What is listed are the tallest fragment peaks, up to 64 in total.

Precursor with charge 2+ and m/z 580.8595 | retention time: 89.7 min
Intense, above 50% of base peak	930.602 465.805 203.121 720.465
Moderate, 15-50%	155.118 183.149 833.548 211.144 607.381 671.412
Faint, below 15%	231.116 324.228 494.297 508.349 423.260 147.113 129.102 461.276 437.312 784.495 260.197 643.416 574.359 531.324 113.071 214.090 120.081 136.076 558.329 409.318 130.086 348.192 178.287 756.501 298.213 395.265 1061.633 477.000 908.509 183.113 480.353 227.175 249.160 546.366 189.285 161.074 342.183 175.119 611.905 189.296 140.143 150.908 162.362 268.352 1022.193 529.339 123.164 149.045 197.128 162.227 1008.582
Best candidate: VMPLLLAYLK
Match confidence: 0.99
Modifications: none; Precursor mass error: +0.5 ppm; Intensity explained: 85%; Backbone bonds with an ion: 9 of 9; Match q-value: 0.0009; Protein: Importin-4 (IPO4, Q8TEX9); Protein positions: 436-445; Precursor neutral mass: 1159.704 Da; Peptide ends: one end was not made by the enzyme; Order not shown by the fragments: none
Matched peaks: y(1)-H2O = 129.102; y(1)-NH3 = 130.086; imm Y = 136.076; y(1) = 147.113; int PL-CO = 183.149; a(2) = 203.121; int PL = 211.144; int LL = 227.175; b(2) = 231.116; y(2) = 260.197; int LLA = 298.213; int PLL = 324.228; int MPL = 342.183; int LAY = 348.192; y(3) = 423.260; int PLLL = 437.312; int LLAY = 461.276; y(8)^2+ = 465.805; y(4) = 494.297; int PLLLA = 508.349; y(9)^2+ = 531.324; y(5) = 607.381; int PLLLAY = 671.412; y(6) = 720.465; y(7) = 833.548; y(8) = 930.602; y(9) = 1061.633

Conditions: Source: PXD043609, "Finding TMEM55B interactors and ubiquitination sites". Taxon: Homo sapiens. Sample conditions: strain: U2OS; material: cells; genotype: overexpression of TMEM55B-GFP; extract: GFP immunoprecipitation, gel bands. Protease for the digest: trypsin. Fragmentation: HCD; instrument: Orbitrap Fusion Lumos.